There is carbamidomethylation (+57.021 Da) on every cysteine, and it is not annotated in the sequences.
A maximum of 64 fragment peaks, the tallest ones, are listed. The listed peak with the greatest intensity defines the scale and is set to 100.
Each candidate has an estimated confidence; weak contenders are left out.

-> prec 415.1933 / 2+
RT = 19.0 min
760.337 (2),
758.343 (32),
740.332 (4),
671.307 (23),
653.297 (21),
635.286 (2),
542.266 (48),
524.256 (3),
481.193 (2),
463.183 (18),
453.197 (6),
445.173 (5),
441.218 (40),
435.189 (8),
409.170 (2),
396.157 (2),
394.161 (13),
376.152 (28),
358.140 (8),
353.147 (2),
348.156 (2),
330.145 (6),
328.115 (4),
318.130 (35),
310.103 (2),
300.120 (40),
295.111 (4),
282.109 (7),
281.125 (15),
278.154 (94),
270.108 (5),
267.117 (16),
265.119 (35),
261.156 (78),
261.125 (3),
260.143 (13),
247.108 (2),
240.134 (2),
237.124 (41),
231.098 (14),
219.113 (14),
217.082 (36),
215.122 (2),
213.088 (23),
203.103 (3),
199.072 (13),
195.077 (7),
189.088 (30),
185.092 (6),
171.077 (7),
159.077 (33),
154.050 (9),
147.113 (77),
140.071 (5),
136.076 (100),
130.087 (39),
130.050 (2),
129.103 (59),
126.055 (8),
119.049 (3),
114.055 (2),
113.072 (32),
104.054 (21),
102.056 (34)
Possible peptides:
* ASETYMK [confident]
Modified residues: none
Chemical formula: C35H56N8O13S
Calculated mass: 828.3688 Da
Bonds covered: 6 of 6
Observed mass: 828.372 Da
Order taken from the database: none
Assigned peaks:
ion	m/z
immonium E	102.06
immonium M	104.05
y1-H2O	129.10
y1-NH3	130.09
immonium Y	136.08
y1	147.11
b2	159.08
internal-SE-CO	189.09
internal-SE-H2O	199.07
internal-ET-CO	203.10
internal-ET-H2O	213.09
internal-SE	217.08
internal-ET	231.10
internal-TY-CO	237.12
internal-TY-H2O	247.11
y2-H2O	260.14
y2-NH3	261.13
internal-TY	265.12
internal-YM-CO	267.12
b3-H2O	270.11
y2	278.15
internal-YM	295.11
internal-SET-H2O	300.12
internal-SET	318.13
internal-ETY-H2O	376.15
internal-ETY	394.16
internal-TYM	396.16
y3	441.22
internal-SETY	481.19
y4-H2O	524.26
y4	542.27
y5-H2O	653.30
y5	671.31
y6-H2O	740.33
y6	758.34

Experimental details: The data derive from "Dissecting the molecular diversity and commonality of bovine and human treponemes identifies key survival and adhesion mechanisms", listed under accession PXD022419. Comparative genomics of bovine digital dermatitis treponemes, human treponemes and a bovine gastrointestinal treponeme, supported by shotgun proteomics of the sequenced strains grown in routine culture. Proteomes were used to confirm expression of genes unique to bovine strains, such as the phosphate utilisation cluster and the mannuronic acid sugar pathway. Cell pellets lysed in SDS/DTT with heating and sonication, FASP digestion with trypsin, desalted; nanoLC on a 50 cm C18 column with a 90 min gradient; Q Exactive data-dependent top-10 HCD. Conditions of this sample: material: cell pellet. Proteins were cut into peptides with trypsin. Spectrometer: Q Exactive.